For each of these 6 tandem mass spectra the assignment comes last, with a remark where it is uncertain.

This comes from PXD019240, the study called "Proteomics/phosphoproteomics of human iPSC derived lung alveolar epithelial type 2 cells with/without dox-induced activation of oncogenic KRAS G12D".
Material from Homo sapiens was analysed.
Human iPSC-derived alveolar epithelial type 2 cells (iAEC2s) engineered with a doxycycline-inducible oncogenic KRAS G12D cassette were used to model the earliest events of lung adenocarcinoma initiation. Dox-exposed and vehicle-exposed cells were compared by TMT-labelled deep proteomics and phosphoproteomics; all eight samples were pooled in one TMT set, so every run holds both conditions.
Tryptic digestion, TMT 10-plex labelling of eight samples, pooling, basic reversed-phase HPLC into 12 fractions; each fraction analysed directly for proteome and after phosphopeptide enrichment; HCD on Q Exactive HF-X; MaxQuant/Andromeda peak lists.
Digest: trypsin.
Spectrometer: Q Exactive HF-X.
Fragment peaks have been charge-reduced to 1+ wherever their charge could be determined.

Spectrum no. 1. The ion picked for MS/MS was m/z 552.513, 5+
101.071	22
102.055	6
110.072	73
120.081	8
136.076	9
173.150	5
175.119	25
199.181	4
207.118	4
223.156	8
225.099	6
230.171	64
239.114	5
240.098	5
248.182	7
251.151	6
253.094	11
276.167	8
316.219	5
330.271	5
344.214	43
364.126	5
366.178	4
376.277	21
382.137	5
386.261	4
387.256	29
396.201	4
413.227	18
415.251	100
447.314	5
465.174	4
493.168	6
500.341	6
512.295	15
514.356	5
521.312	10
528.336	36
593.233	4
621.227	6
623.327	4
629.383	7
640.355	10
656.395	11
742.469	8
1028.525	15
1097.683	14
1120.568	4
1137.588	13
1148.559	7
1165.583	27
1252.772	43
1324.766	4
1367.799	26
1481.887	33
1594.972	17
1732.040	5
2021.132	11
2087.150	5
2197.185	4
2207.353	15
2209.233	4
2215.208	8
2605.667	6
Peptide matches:
  [TMT6plex]-NALQQEN[Deamidated]HIIDGVK[TMT6plex]VQVHTR: 95%
Elemental formula: C114[13C]8H202N34[15N]2O36
Protein match: SRA stem-loop-interacting RNA-binding protein, mitochondrial (SLIRP, Q9GZT3)
Annotated peaks:
101.071 → imm Q
102.055 → imm E
110.072 → imm H
175.119 → y1
207.118 → y3^2+
223.156 → HI-CO internal
225.099 → N[Deamidated]H-CO internal
230.171 → intact tag
239.114 → HT internal
251.151 → HI internal
253.094 → N[Deamidated]H internal
276.167 → y2
316.219 → a1
344.214 → b1
364.126 → EN[Deamidated]H-H2O internal
366.178 → N[Deamidated]HI internal
382.137 → EN[Deamidated]H internal
387.256 → a2
396.201 → y3-NH3
413.227 → y3
415.251 → b2
500.341 → a3
512.295 → y4
514.356 → GVK[TMT6plex] internal
528.336 → b3
623.327 → y5-NH3
629.383 → DGVK[TMT6plex] internal
640.355 → y5
656.395 → b4
1028.525 → b7
1137.588 → a8
1148.559 → b8-NH3
1165.583 → b8
1252.772 → y9
1367.799 → y10

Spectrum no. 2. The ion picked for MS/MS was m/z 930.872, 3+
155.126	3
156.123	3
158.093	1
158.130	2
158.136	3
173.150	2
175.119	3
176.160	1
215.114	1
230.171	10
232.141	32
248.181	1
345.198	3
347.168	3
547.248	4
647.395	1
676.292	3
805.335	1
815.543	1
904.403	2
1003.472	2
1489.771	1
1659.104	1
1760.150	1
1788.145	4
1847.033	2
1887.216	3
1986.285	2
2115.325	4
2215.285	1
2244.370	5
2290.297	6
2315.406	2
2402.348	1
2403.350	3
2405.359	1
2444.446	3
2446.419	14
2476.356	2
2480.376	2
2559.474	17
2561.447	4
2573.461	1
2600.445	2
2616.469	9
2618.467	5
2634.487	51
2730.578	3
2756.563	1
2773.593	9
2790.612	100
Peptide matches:
  [TMT6plex]-N[Deamidated]ILK[TMT6plex]GLLEGDYEVVVSTGVLGR: 50%
  [TMT6plex]-AYLALLRGHIQESRVTISHAIGR: 15%
More than one peptide fits the precursor and some of the fragments.
Annotated peaks (top candidate):
158.093 → y1-NH3
175.119 → y1
215.114 → y2-NH3
230.171 → intact tag
232.141 → y2
345.198 → b1
2290.297 → b17
2559.474 → b20
2790.612 → precursor

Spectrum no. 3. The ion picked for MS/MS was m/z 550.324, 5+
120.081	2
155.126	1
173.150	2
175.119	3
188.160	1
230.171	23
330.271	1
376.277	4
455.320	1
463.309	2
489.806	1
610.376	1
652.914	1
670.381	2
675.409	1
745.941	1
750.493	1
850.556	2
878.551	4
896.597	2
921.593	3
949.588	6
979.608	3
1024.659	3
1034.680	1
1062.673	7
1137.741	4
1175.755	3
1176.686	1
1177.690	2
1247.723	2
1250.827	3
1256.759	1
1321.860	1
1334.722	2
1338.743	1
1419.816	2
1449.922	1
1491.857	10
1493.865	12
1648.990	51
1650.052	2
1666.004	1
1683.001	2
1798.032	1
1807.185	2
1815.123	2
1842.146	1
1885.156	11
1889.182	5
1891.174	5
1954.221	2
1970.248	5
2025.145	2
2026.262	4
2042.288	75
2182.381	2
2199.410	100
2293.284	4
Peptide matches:
  K[TMT6plex]PSASERLPDEK[TMT6plex]VELFSK[TMT6plex]: 65%
  [TMT6plex]-KPSASERLPDEK[TMT6plex]VELFSK[TMT6plex]: 10%
Same sequence; the site is what is uncertain.
Annotated peaks (top candidate):
120.081 → imm F
230.171 → intact tag
330.271 → a1
376.277 → y1
455.320 → b2
463.309 → y2
610.376 → y3
1177.690 → b9-H2O
2025.145 → b14
2293.284 → y16

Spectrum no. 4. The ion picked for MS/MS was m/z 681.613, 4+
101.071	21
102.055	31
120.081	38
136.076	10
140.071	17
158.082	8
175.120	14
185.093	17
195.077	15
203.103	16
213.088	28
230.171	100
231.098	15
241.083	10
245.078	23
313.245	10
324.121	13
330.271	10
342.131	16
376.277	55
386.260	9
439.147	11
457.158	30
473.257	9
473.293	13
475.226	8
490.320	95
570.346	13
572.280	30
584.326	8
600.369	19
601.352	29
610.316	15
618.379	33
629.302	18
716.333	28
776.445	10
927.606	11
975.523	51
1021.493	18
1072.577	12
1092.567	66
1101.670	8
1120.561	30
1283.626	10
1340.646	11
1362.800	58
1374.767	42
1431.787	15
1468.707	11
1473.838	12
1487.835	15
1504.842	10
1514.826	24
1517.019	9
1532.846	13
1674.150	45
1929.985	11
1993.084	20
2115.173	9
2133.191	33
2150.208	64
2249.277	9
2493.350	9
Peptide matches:
  ETEDVPK[TMT6plex]DK[TMT6plex]SSTGDGTQNK[TMT6plex]: 90%
Elemental formula: C105[13C]12H194N27[15N]3O43
Protein match: mRNA cap guanine-N(7) methyltransferase (RNMT, O43148)
Annotated peaks:
101.071 → imm Q
102.055 → a1
203.103 → a2
213.088 → b2-H2O
230.171 → intact tag
231.098 → b2
342.131 → b3-H2O
376.277 → y1
457.158 → b4-H2O
473.293 → y2-NH3
490.320 → y2
570.346 → PK[TMT6plex]D internal
600.369 → y3-H2O
601.352 → y3-NH3
618.379 → y3
776.445 → y5
927.606 → PK[TMT6plex]DK[TMT6plex] internal
1101.670 → PK[TMT6plex]DK[TMT6plex]SS internal
1929.985 → b14-H2O
2133.191 → y14-NH3
2150.208 → y14
2249.277 → y15
2493.350 → y17

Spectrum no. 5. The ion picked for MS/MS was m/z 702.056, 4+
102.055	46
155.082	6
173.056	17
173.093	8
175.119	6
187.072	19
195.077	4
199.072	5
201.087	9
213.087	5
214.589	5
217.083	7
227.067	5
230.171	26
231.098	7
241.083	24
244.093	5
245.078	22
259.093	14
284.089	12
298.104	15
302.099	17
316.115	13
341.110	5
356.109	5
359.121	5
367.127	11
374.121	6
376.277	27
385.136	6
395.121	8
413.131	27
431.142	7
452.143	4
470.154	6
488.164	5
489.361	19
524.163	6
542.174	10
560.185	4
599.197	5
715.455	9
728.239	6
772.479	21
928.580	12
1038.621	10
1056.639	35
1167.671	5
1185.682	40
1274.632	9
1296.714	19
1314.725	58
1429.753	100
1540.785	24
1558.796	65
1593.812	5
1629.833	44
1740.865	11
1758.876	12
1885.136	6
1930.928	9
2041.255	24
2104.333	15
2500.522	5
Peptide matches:
  EEGDEEGEGDEAEDEEQRGPELK[TMT6plex]: 99%
Elemental formula: C109[13C]4H174N29[15N]O53
Protein match: Transcription elongation factor SPT6 (SUPT6H, Q7KZ85)
Annotated peaks:
102.055 → a1
155.082 → GP internal
173.056 → GD internal
173.093 → EA-CO internal
187.072 → EG internal
201.087 → EA internal
217.083 → DE-CO internal
227.067 → DE-H2O internal
230.171 → intact tag
231.098 → a2
241.083 → b2-H2O
244.093 → GEG internal
245.078 → DE internal
259.093 → b2
284.089 → EGD-H2O internal
298.104 → b3-H2O
302.099 → EGD internal
316.115 → b3
356.109 → DEE-H2O internal
359.121 → GEGD internal
374.121 → DEE internal
376.277 → y1
413.131 → b4-H2O
431.142 → b4
489.361 → y2
542.174 → b5-H2O
560.185 → b5
715.455 → y4
728.239 → b7-H2O
772.479 → y5
928.580 → y6
1038.621 → y7-H2O
1056.639 → y7
1167.671 → y8-H2O
1185.682 → y8
1296.714 → y9-H2O
1314.725 → y9
1429.753 → y10
1540.785 → y11-H2O
1558.796 → y11
1629.833 → y12
1740.865 → y13-H2O
1758.876 → y13
1930.928 → y15

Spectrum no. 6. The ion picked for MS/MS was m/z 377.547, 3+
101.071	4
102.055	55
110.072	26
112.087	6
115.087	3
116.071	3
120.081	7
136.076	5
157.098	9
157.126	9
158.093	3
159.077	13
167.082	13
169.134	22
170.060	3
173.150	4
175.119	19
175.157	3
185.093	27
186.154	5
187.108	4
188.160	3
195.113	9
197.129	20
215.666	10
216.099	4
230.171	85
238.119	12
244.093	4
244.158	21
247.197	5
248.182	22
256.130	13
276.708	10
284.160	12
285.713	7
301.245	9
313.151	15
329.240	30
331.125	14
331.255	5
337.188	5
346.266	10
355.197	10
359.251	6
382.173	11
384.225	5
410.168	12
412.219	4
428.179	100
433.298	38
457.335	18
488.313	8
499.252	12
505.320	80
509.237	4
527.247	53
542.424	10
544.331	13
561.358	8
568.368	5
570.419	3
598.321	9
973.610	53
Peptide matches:
  VPSAGDVEK[TMT6plex]: 99%
Elemental formula: C46[13C]4H84N11[15N]O17
Protein match: Mitochondrial import receptor subunit TOM34 (TOMM34, Q15785)
Annotated peaks:
102.055 → imm E
169.134 → a2
197.129 → b2
216.099 → SAG internal
230.171 → intact tag
238.119 → PSA-H2O internal
244.093 → AGD internal
244.158 → y2-H2O^2+
256.130 → PSA internal
284.160 → b3
313.151 → PSAG internal
331.125 → SAGD internal
337.188 → b4-H2O
355.197 → b4
359.251 → y1-NH3
384.225 → a5
412.219 → b5
428.179 → PSAGD internal
499.252 → a6
505.320 → y2
509.237 → b6-H2O
527.247 → b6